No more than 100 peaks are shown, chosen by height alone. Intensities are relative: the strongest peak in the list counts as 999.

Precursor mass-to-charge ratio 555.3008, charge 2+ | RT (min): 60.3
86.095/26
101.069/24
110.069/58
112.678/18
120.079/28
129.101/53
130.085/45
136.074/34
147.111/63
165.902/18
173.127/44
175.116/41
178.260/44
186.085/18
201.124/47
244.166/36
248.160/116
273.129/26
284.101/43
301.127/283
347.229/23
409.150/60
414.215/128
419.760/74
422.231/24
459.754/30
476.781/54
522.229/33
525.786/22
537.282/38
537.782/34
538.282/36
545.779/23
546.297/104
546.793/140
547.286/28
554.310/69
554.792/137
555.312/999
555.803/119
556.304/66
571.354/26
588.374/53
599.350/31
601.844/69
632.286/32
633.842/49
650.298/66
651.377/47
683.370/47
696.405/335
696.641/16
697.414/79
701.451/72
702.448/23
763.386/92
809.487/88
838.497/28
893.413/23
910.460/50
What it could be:
1. [+42.0106]-DNHIQIVTK, good
Mods: acetylation on the N-terminus
Monoisotopic mass: 1108.5877 Da
Explained intensity: 28%
Backbone bonds with an ion: 8 of 8
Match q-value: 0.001
Measured neutral mass: 1108.587 Da
Assignments:
| m/z | ion |
|---|---|
| 147.111 | y1 |
| 248.160 | y2 |
| 347.229 | y3 |
| 588.374 | y5 |
| 701.451 | y6 |
| 838.497 | y7 |
| 419.760 | y7++ |
| 476.781 | y8++ |
| 409.150 | b3 |
| 522.229 | b4 |
| 650.298 | b5 |
| 763.386 | b6 |
| 129.101 | y1-H2O |
| 130.085 | y1-NH3 |
| 571.354 | y5-NH3 |
| 632.286 | b5-H2O |
| 546.297 | parent-H2O++ |
| 546.793 | parent-NH3++ |
| 86.095 | imm(L/I) |
| 101.069 | imm(Q) |
| 110.069 | imm(H) |
| 702.448 | y6 M+1 |

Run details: Experimental condition: organism: Saccharomyces cerevisiae. Digestion of the proteins employed trypsin. Fragmentation mode: HCD.